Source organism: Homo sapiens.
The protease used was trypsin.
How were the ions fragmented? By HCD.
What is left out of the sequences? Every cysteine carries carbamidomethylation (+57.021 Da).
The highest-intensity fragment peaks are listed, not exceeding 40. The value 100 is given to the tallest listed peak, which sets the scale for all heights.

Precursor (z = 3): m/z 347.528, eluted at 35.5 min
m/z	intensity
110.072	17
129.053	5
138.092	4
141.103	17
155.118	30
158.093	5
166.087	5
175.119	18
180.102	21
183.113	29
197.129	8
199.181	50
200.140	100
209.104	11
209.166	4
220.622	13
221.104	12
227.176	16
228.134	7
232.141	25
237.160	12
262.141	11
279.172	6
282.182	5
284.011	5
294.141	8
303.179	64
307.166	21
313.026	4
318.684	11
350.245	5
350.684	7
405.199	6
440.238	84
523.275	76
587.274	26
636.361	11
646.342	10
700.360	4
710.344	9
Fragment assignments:
175.119 → y1
232.141 → y2
303.179 → y3
440.238 → y4
220.622 → y4^2
587.274 → y5
294.141 → y5^2
700.360 → y6
350.684 → y6^2
228.134 → b2
158.093 → y1-17
523.275 → y5-64
262.141 → y5-64^2
636.361 → y6-64
318.684 → y6-64^2
200.140 → a2
199.181 → internal IL-28
209.104 → internal HA
227.176 → internal IL
110.072 → immonium H
Likeliest peptide: NILLM[Oxidation]HAGR 99%
Molecular formula: C44H77N15O12S
Calculated monoisotopic mass: 1039.5597 Da
Matched intensity: 72%
Cleavages seen: 7 of 8
Protein's organism: Homo sapiens
Precursor neutral mass: 1039.562 Da
Stretches of unproven order: N1-I2